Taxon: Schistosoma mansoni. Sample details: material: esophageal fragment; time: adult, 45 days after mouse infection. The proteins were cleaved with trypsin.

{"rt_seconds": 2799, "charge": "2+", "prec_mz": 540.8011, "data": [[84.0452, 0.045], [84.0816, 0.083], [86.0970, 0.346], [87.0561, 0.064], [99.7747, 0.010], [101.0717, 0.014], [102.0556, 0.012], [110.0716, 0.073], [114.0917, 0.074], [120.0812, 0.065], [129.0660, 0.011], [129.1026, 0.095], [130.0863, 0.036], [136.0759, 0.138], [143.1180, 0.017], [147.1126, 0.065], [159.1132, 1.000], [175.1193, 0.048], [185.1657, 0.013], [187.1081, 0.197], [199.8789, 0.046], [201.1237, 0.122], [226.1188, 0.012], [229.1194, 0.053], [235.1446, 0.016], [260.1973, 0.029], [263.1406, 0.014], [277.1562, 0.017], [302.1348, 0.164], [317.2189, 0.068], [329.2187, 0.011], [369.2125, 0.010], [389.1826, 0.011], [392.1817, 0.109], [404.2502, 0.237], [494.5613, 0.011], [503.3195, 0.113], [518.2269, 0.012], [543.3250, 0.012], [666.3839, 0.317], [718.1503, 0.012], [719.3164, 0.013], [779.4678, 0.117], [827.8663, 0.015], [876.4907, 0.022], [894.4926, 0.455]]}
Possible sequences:
#1 SVDIYVSGLK, very high, 99%
Chemical formula: C49H81N11O16
Precursor error: +1.3 ppm
Intensity explained: 86%
Cleavages seen: 8 of 9
Protein: NADH dehydrogenase [ubiquinone] 1 alpha subcomplex subunit 7 (C4Q2F9)
Protein positions: 70-79
Peaks accounted for: 159.1132 = a2; 894.4926 = y8; 86.0970 = imm(L/I); 666.3839 = y6; 404.2502 = y4; 187.1081 = b2; 302.1348 = b3; 136.0759 = imm(Y); 201.1237 = internal DI-CO; 779.4678 = y7; 503.3195 = y5; 392.1817 = internal DIY; 129.1026 = y1-H2O; 84.0816 = imm(K-NH3); 317.2189 = y3; 147.1126 = y1; 229.1194 = internal DI; 130.0863 = y1-NH3; 260.1973 = y2; 876.4907 = y8-H2O; 277.1562 = internal IY; 235.1446 = internal YV-CO; 263.1406 = internal YV